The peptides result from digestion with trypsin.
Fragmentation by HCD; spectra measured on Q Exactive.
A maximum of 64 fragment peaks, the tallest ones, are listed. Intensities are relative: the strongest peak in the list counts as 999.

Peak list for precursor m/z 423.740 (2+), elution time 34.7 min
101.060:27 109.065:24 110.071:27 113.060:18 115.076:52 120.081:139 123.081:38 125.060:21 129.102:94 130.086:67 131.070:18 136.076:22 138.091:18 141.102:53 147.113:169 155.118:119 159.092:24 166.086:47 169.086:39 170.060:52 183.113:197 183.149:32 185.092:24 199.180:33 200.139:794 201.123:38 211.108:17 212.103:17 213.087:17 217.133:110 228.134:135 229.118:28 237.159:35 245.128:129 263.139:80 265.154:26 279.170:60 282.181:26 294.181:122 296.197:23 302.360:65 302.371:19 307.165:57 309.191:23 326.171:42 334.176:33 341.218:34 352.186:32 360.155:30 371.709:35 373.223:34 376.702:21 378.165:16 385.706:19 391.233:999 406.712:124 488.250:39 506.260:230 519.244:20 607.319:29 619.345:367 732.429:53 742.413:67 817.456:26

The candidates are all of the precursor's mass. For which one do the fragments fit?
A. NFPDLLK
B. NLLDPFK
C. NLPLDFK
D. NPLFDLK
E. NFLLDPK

B, namely NLLDPFK.

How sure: very strong, 99%
Fragment annotation: imm F = 120.081, y1-H2O = 129.102, y1-NH3 = 130.086, y1 = 147.113, internal-DP-CO = 185.092, a2 = 200.139, internal-LD-CO = 201.123, b2-NH3 = 211.108, internal-DP = 213.087, internal-PF-CO = 217.133, b2 = 228.134, internal-LD = 229.118, internal-PF = 245.128, y2 = 294.181, internal-LDP = 326.171, b3 = 341.218, internal-DPF = 360.155, y3-H2O = 373.223, y3 = 391.233, y4-H2O = 488.250, y4 = 506.260, y5 = 619.345, y6 = 732.429